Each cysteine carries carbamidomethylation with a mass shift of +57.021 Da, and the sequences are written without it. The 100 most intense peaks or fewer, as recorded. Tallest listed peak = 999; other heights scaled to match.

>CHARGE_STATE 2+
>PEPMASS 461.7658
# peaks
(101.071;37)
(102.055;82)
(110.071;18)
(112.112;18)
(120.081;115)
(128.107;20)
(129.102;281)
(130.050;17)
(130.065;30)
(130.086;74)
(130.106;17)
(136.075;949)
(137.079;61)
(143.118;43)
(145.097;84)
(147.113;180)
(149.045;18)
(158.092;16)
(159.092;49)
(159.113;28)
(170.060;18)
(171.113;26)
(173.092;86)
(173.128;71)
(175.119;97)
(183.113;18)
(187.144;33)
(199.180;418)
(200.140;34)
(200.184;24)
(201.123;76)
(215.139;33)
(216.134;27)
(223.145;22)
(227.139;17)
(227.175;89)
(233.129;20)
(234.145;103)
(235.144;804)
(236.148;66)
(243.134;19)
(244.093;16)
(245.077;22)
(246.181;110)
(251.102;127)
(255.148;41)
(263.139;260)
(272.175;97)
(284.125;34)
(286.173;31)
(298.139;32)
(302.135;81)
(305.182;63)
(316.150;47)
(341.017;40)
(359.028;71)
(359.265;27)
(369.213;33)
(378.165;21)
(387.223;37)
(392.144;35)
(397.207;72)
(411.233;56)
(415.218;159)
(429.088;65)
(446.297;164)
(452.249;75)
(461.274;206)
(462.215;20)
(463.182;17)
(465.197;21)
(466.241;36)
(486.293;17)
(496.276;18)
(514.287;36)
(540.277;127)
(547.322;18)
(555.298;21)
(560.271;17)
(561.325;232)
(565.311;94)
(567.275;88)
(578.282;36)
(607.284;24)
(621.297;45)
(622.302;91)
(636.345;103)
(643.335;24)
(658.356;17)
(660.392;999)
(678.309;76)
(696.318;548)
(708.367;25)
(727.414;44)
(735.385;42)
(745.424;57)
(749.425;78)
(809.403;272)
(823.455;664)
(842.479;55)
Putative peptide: VYVDSLVK (99%)
Mods: none
Precursor mass error: -0.1 ppm
Explained intensity: 53%
Bonds covered: 7 of 7
Precursor neutral mass: 921.517 Da
Order not shown by the fragments: none
Fragment ions: 660.392 is y6, 136.075 is imm Y, 235.144 is a2, 823.455 is y7, 129.102 is y1-18, 263.139 is b2, 561.325 is y5, 147.113 is y1, 446.297 is y4, 415.218 is internal-VDSL, 246.181 is y2, 302.135 is internal-VDS, 201.123 is internal-SL, 130.086 is y1-17, 173.128 is internal-SL-28, 236.148 is a2 M+1, 137.079 is imm Y M+1, 316.150 is internal-DSL, 284.125 is internal-VDS-18, 215.139 is y4-17(2+), 298.139 is internal-DSL-18, 359.265 is y3, 465.197 is internal-YVDS, 378.165 is internal-YVD, 183.113 is internal-SL-18

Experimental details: The sample comes from Nicotiana benthamiana. The peptides come from proteins digested with trypsin. Peaks come from MaxQuant's processed lists, in which most multiply charged fragments are given as 1+.